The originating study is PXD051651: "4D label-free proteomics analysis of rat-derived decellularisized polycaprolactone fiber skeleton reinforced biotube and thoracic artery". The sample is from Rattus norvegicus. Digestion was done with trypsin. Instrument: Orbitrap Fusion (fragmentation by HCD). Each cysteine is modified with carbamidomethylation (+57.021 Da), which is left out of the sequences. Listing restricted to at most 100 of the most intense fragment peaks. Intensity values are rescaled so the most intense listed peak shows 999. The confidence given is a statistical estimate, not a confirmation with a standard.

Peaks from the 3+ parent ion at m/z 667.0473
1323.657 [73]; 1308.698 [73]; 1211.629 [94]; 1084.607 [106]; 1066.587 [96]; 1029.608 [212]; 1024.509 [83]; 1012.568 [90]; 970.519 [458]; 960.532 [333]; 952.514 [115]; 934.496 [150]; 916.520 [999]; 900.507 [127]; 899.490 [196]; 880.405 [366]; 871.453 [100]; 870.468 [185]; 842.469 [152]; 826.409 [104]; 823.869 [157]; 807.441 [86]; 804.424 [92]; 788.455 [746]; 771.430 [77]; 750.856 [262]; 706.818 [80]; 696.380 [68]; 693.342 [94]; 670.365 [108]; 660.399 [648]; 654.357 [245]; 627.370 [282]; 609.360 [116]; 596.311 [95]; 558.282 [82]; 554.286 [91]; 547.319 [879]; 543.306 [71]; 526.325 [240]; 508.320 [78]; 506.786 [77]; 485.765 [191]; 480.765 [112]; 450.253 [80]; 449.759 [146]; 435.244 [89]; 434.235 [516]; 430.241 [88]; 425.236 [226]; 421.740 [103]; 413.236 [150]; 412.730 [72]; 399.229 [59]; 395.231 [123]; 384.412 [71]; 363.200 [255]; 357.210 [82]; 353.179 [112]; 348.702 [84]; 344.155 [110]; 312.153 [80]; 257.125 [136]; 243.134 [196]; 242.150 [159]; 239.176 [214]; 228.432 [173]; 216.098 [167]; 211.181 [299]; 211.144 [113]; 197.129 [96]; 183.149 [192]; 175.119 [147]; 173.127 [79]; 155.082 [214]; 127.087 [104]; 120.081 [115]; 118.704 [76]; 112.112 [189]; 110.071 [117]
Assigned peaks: y1 +R = 175.119, y3 +ST = 363.200, y4 +A = 434.235, y5 +L = 547.319, y6 +I = 660.399, y7 +Q = 788.455, y8 +Q = 916.520, y9 +I = 1029.608, b2 +PI = 211.144, b4 +TT = 413.236, b5 +L = 526.325, b6 +T = 627.370, b8 +SQ = 842.469, b9 +Q = 970.519, y7-NH3 = 771.430, y8-NH3 = 899.490, y8-H2O++ = 449.759, y8-NH3++ = 450.253, y9-NH3 = 1012.568, y9-NH3++ = 506.786, b4-H2O = 395.231, b5-H2O = 508.320, b6-H2O = 609.360, b7-H2O = 696.380, b9-H2O = 952.514, b10-NH3 = 1066.587, a2 = 183.149, int SQ = 216.098, int QI = 242.150, int QQ = 257.125, int SQQ = 344.155
First choice: PITTLTSQQIQQILASTR - 0.99
Modifications: none; Elemental formula: C86H151N25O29; Theoretical neutral mass: 1998.1110 Da; Precursor error: +4.6 ppm; Explained intensity: 55%; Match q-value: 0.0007; Precursor neutral mass: 1998.120 Da; Termini: one end was not made by the enzyme; Residues whose order the peaks leave open: P1-I2, S7-Q8, S16-T17